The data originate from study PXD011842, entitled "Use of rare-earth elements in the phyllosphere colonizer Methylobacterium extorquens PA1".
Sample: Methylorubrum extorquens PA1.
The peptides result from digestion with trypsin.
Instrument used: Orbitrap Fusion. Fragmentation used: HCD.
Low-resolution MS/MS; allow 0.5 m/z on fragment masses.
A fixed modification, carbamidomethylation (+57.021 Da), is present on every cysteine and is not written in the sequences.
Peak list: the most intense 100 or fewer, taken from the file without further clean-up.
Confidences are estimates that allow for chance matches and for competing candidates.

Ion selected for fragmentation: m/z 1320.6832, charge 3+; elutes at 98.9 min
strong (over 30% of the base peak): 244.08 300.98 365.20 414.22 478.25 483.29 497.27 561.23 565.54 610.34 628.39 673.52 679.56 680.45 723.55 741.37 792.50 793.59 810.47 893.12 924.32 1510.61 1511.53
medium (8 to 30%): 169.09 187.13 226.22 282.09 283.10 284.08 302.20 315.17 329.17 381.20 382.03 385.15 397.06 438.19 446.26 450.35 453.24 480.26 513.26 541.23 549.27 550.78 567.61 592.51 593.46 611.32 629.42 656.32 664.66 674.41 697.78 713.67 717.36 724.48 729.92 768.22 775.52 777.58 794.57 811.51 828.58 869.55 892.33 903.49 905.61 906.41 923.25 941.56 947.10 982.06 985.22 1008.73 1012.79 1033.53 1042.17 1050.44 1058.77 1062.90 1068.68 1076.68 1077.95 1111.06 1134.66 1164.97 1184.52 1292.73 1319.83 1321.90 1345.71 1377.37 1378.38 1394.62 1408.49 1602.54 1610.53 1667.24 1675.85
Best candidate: DQGLTLLSIPAVDAQGNDPSGQPVAGIPDKETTLPAAFR
Chance of being right: 90%
Modified residues: none
Molecular formula: C173H279N47O59
Calculated monoisotopic mass: 3959.0276 Da
Error: +0.0 ppm
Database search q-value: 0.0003
Fragment assignments:
* 244.08 = b2
* 283.10 = b3-H2O
* 284.08 = b3-NH3
* 300.98 = b3
* 397.06 = b4-NH3
* 414.22 = b4
* 446.26 = y4-H2O
* 497.27 = b5-H2O
* 561.23 = y5
* 610.34 = b6-H2O
* 628.39 = b6
* 629.42 = b6 M+1
* 656.32 = y6-H2O
* 673.52 = y12++
* 729.92 = y13++
* 741.37 = b7
* 775.52 = y7
* 810.47 = b8-H2O
* 811.51 = b8-H2O M+1
* 828.58 = b8
* 941.56 = b9
* 1076.68 = y21++
* 1345.71 = y12
* 1394.62 = b14
* 1510.61 = y30++
* 1610.53 = y32++
* 1667.24 = y33++
* 1675.85 = b17-H2O